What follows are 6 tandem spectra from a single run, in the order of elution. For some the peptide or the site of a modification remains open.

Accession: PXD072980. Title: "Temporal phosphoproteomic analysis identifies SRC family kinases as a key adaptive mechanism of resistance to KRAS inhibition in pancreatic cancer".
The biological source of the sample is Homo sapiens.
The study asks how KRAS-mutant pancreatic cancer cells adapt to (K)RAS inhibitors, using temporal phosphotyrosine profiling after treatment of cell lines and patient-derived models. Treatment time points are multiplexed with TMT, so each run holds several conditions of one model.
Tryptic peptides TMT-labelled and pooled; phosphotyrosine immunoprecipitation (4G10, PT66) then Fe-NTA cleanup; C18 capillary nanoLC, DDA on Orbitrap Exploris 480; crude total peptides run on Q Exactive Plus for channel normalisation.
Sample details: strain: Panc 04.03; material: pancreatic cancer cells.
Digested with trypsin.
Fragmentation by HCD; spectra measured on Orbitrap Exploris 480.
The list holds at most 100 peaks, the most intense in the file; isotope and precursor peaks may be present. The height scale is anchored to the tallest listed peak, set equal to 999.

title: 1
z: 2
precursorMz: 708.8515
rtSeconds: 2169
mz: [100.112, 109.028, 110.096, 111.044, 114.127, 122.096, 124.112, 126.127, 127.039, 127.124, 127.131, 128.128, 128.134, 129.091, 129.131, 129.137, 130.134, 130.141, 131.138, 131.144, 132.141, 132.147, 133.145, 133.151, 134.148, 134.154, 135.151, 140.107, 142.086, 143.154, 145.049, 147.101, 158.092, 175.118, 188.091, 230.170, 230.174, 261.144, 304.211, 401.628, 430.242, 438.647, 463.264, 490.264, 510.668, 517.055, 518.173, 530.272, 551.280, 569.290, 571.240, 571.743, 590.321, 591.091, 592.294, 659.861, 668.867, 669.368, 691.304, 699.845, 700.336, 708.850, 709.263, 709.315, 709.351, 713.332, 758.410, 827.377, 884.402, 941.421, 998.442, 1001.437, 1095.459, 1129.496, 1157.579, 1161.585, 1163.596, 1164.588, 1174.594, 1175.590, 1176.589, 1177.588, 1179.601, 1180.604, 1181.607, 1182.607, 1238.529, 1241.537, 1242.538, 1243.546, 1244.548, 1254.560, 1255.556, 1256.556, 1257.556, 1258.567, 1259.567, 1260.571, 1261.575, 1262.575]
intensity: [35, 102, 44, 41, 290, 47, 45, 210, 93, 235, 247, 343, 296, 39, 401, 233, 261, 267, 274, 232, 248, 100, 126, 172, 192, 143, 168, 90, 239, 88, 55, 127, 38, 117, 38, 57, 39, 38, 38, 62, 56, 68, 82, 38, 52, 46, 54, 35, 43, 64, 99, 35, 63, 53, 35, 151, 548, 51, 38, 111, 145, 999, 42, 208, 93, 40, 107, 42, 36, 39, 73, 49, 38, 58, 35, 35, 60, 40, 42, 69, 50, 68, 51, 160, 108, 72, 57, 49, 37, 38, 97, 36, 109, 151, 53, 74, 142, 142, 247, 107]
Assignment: (+304.21)-NGGGPAY(+79.97)QLR
Estimated confidence: almost certain, 99%
Next best: none close
Fragment ions: 175.118: y1, 827.377: y6, 884.402: y7, 941.421: y8, 998.442: y9, 590.321: b4, 758.410: b6, 1001.437: b7, 1129.496: b8, 158.092: y1-NH3, 659.861: precursor-H3PO4²⁺, 699.845: precursor-H2O²⁺, 700.336: precursor-NH3²⁺, 708.850: precursor²⁺, 126.127: reporter, 127.124: reporter, 127.131: reporter, 128.128: reporter, 128.134: reporter, 129.131: reporter, 129.137: reporter, 130.134: reporter, 130.141: reporter, 131.138: reporter, 131.144: reporter, 132.141: reporter, 132.147: reporter, 133.145: reporter, 133.151: reporter, 134.148: reporter, 134.154: reporter, 135.151: reporter, 709.351: precursor²⁺ M+1

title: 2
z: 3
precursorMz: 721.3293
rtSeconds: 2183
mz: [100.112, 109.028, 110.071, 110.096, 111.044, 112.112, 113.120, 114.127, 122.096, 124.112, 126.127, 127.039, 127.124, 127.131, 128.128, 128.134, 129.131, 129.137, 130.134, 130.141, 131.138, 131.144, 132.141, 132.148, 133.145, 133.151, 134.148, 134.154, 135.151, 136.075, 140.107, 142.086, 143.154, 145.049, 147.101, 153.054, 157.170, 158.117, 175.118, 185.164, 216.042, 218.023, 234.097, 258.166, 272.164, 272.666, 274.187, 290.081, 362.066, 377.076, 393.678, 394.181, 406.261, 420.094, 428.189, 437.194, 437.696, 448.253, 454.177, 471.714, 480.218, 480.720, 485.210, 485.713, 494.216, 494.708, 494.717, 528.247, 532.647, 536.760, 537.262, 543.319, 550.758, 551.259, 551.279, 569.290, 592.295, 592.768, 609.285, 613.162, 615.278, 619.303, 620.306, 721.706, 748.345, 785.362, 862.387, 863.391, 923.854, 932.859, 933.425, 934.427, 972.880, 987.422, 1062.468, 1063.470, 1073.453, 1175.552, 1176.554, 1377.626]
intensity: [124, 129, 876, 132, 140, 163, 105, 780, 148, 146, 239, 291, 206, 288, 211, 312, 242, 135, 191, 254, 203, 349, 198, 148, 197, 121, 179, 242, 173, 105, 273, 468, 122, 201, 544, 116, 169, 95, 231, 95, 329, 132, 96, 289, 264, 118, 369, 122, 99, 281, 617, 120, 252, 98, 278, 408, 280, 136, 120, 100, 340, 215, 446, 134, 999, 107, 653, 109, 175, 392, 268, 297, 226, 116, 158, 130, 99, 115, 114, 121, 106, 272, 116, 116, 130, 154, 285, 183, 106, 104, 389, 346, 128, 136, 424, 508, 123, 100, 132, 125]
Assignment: (+304.21)-THY(+79.97)SNIEANESEEVR
Estimated confidence: almost certain, 99%
Next best: none close
Fragment ions: 175.118: y1, 274.187: y2, 619.303: y5, 748.345: y6, 862.387: y7, 933.425: y8, 1062.468: y9, 1175.552: y10, 406.261: b1, 543.319: b2, 272.164: b2²⁺, 393.678: b3²⁺, 437.194: b4²⁺, 987.422: b5, 494.216: b5²⁺, 550.758: b6²⁺, 615.278: b7²⁺, 428.189: b4-H2O²⁺, 485.210: b5-H2O²⁺, 110.071: imm. H, 136.075: imm. Y, 216.042: imm. Y(ph), 126.127: reporter, 127.124: reporter, 127.131: reporter, 128.128: reporter, 128.134: reporter, 129.131: reporter, 129.137: reporter, 130.134: reporter, 130.141: reporter, 131.138: reporter, 131.144: reporter, 132.141: reporter, 132.148: reporter, 133.145: reporter, 133.151: reporter, 134.148: reporter, 134.154: reporter, 135.151: reporter, 272.666: b2²⁺ M+1, 394.181: b3²⁺ M+1, 437.696: b4²⁺ M+1, 485.713: b5-H2O²⁺ M+1, 494.717: b5²⁺ M+1, 551.259: b6²⁺ M+1, 620.306: y5 M+1, 863.391: y7 M+1, 934.427: y8 M+1, 1063.470: y9 M+1, 1176.554: y10 M+1

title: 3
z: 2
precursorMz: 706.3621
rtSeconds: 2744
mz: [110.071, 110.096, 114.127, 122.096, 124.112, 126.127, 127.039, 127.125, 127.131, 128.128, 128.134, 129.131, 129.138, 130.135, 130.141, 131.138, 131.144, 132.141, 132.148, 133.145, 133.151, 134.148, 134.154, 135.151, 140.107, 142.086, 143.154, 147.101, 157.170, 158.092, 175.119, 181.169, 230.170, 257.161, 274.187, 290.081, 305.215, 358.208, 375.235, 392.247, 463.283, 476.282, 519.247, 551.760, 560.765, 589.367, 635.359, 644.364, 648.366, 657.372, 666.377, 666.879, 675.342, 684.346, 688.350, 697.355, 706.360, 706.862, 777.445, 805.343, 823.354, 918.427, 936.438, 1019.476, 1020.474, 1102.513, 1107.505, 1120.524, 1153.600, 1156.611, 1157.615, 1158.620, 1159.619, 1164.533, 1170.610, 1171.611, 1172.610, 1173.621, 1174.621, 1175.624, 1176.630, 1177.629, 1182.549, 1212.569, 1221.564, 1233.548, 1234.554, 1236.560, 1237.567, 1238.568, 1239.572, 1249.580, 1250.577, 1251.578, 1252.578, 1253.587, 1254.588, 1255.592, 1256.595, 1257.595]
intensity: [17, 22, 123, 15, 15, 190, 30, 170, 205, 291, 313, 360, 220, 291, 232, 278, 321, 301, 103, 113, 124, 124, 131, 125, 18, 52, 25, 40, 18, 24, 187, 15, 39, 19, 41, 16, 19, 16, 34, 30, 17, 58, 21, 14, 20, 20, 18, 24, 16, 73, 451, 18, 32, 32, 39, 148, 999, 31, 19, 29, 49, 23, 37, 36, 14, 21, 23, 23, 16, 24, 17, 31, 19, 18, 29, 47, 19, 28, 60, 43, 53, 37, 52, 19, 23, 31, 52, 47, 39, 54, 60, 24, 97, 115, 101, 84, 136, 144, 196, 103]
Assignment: (+304.21)-SY(+79.97)STLTTVR
Estimated confidence: almost certain, 99%
Next best: none close
Fragment ions: 175.119: y1, 274.187: y2, 375.235: y3, 476.282: y4, 589.367: y5, 777.445: y7, 392.247: b1, 823.354: b4, 936.438: b5, 158.092: y1-NH3, 257.161: y2-NH3, 358.208: y3-NH3, 805.343: b4-H2O, 918.427: b5-H2O, 1019.476: b6-H2O, 1120.524: b7-H2O, 657.372: precursor-H3PO4²⁺, 697.355: precursor-H2O²⁺, 706.360: precursor²⁺, 305.215: intact tag, 126.127: reporter, 127.125: reporter, 127.131: reporter, 128.128: reporter, 128.134: reporter, 129.131: reporter, 129.138: reporter, 130.135: reporter, 130.141: reporter, 131.138: reporter, 131.144: reporter, 132.141: reporter, 132.148: reporter, 133.145: reporter, 133.151: reporter, 134.148: reporter, 134.154: reporter, 135.151: reporter, 706.862: precursor²⁺ M+1, 1020.474: b6-H2O M+1

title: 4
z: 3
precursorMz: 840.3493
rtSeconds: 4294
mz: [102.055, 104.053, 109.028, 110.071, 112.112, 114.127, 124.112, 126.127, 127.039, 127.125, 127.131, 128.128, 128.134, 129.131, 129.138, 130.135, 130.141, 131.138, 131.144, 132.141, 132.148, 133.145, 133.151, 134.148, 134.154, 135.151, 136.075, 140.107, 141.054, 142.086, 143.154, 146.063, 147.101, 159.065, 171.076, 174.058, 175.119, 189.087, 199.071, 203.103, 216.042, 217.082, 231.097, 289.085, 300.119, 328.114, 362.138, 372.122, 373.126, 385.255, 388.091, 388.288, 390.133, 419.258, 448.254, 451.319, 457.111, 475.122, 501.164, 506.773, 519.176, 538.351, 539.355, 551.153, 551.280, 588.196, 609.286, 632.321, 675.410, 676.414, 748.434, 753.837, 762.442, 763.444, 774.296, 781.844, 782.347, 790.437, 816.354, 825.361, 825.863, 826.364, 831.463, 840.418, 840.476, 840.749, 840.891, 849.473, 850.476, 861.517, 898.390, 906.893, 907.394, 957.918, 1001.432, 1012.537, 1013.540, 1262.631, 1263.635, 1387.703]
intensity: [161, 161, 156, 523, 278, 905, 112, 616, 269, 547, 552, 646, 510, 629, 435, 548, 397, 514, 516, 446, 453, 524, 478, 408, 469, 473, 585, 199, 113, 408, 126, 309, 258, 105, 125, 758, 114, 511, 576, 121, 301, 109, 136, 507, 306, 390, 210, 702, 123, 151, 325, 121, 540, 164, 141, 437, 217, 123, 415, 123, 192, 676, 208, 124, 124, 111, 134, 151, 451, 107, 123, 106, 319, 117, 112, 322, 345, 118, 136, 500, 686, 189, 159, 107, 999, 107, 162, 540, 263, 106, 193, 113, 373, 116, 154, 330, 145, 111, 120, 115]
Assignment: (+42.01)-MDTESTYSGY(+79.97)SYYSSHSK(+304.21)
Estimated confidence: highly likely, 90%
Next best: none close
Fragment ions: 451.319: y1, 538.351: y2, 675.410: y3, 762.442: y4, 849.473: y5, 1012.537: y6, 506.773: y6²⁺, 1262.631: y8, 781.844: y10²⁺, 825.361: y11²⁺, 906.893: y12²⁺, 174.058: b1, 289.085: b2, 390.133: b3, 519.176: b4, 831.463: y5-H2O, 816.354: y11-H2O²⁺, 372.122: b3-H2O, 501.164: b4-H2O, 588.196: b5-H2O, 146.063: a1, 362.138: a3, 171.076: ST-H2O internal, 189.087: ST internal, 199.071: DT-H2O internal, 203.103: TE-CO internal, 217.082: DT internal, 231.097: TE internal, 388.091: SGY(+79.97) internal, 475.122: SGY(+79.97)S internal, 551.153: YSGY(+79.97) internal, 102.055: imm. E, 104.053: imm. M, 110.071: imm. H, 136.075: imm. Y, 216.042: imm. Y(ph), 126.127: reporter, 127.125: reporter, 127.131: reporter, 128.128: reporter, 128.134: reporter, 129.131: reporter, 129.138: reporter, 130.135: reporter, 130.141: reporter, 131.138: reporter, 131.144: reporter, 132.141: reporter, 132.148: reporter, 133.145: reporter, 133.151: reporter, 134.148: reporter, 134.154: reporter, 135.151: reporter, 373.126: b3-H2O M+1, 539.355: y2 M+1, 676.414: y3 M+1, 763.444: y4 M+1, 782.347: y10²⁺ M+1, 825.863: y11²⁺ M+1, 826.364: y11²⁺ M+2, 850.476: y5 M+1, 1013.540: y6 M+1, 1263.635: y8 M+1

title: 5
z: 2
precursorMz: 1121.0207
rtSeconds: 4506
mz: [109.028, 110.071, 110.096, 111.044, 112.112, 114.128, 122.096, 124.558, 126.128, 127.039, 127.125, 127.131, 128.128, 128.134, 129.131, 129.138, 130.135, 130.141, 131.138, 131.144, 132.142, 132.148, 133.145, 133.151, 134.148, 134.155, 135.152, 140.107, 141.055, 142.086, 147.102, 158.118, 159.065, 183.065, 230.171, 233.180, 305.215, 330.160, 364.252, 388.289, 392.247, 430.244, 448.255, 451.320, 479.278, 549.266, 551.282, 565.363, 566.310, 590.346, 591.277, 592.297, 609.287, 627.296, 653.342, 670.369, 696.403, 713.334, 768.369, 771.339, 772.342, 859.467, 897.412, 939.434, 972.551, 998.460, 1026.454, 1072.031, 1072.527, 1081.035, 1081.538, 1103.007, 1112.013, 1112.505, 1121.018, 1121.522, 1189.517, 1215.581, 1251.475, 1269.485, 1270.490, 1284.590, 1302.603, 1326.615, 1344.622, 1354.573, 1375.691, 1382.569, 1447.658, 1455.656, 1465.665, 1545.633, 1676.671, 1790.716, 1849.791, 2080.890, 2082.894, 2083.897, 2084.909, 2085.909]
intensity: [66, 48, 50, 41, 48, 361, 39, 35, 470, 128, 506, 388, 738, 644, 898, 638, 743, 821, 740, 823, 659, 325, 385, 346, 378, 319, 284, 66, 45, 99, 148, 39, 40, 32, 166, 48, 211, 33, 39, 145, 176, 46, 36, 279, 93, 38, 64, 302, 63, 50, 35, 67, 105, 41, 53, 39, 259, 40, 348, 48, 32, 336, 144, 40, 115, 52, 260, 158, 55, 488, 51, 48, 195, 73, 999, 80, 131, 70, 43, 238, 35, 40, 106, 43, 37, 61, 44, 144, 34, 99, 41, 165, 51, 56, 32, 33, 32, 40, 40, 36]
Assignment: (+304.21)-SSSSDEEYIY(+79.97)MNK(+304.21)
Estimated confidence: about even, 60%
Next best: (+304.21)-SSSSDEEY(+79.97)IYMNK(+304.21) (less likely, 35%)
Fragment ions (best match): 451.320: y1, 565.363: y2, 696.403: y3, 939.434: y4, 1215.581: y6, 1344.622: y7, 1849.791: y12, 392.247: b1, 479.278: b2, 566.310: b3, 653.342: b4, 768.369: b5, 897.412: b6, 1026.454: b7, 1189.517: b8, 1302.603: b9, 1545.633: b10, 1676.671: b11, 1790.716: b12, 1326.615: y7-H2O, 1455.656: y8-H2O, 1284.590: b9-H2O, 364.252: a1, 998.460: a7, 1072.031: precursor-H3PO4²⁺, 1112.013: precursor-H2O²⁺, 1121.018: precursor²⁺, 305.215: intact tag, 126.128: reporter, 127.125: reporter, 127.131: reporter, 128.128: reporter, 128.134: reporter, 129.131: reporter, 129.138: reporter, 130.135: reporter, 130.141: reporter, 131.138: reporter, 131.144: reporter, 132.142: reporter, 132.148: reporter, 133.145: reporter, 133.151: reporter, 134.148: reporter, 134.155: reporter, 135.152: reporter, 1072.527: precursor-H3PO4²⁺ M+1, 1112.505: precursor-H2O²⁺ M+1, 1121.522: precursor²⁺ M+1

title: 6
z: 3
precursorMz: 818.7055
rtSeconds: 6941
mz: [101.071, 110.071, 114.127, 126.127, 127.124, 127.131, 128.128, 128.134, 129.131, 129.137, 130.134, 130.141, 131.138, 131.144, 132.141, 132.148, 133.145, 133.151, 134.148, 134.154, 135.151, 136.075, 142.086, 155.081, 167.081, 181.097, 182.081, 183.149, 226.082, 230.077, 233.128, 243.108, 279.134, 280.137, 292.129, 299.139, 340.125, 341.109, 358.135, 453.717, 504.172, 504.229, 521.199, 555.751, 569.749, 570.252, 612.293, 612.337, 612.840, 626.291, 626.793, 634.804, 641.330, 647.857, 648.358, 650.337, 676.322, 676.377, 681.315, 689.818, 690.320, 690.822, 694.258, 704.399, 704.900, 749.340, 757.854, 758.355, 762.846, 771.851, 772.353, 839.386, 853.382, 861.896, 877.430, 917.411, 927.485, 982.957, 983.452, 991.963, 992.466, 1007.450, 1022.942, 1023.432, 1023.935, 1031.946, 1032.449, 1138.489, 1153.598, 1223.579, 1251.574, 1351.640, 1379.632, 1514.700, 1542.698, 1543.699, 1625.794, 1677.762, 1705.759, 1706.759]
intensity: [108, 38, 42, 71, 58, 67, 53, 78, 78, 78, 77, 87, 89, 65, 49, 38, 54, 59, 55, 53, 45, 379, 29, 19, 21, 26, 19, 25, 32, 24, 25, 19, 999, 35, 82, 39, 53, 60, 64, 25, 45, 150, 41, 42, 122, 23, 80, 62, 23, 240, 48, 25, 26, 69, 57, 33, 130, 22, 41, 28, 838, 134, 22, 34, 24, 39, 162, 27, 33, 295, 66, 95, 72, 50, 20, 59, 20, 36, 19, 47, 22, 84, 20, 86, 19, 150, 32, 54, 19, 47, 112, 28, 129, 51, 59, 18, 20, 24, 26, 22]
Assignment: (+304.21)-SRTY(+79.97)DMIQYYQNDIPY
Estimated confidence: almost certain, 98%
Next best: none close
Fragment ions: 182.081: y1, 279.134: y2, 749.340: y6, 1007.450: b5, 504.229: b5²⁺, 1138.489: b6, 569.749: b6²⁺, 1251.574: b7, 626.291: b7²⁺, 1379.632: b8, 690.320: b8²⁺, 1542.698: b9, 771.851: b9²⁺, 1705.759: b10, 853.382: b10²⁺, 917.411: b11²⁺, 1031.946: b13²⁺, 681.315: b8-H2O²⁺, 762.846: b9-H2O²⁺, 1022.942: b13-H2O²⁺, 1023.432: b13-NH3²⁺, 1223.579: a7, 1351.640: a8, 1514.700: a9, 1677.762: a10, 230.077: ND internal, 243.108: QN internal, 292.129: QY internal, 358.135: QND internal, 521.199: YQND internal, 101.071: imm. Q, 136.075: imm. Y, 126.127: reporter, 127.124: reporter, 127.131: reporter, 128.128: reporter, 128.134: reporter, 129.131: reporter, 129.137: reporter, 130.134: reporter, 130.141: reporter, 131.138: reporter, 131.144: reporter, 132.141: reporter, 132.148: reporter, 133.145: reporter, 133.151: reporter, 134.148: reporter, 134.154: reporter, 135.151: reporter, 280.137: y2 M+1, 570.252: b6²⁺ M+1, 626.793: b7²⁺ M+1, 690.822: b8²⁺ M+1, 772.353: b9²⁺ M+1, 1023.935: b13-NH3²⁺ M+1, 1032.449: b13²⁺ M+1, 1543.699: b9 M+1, 1706.759: b10 M+1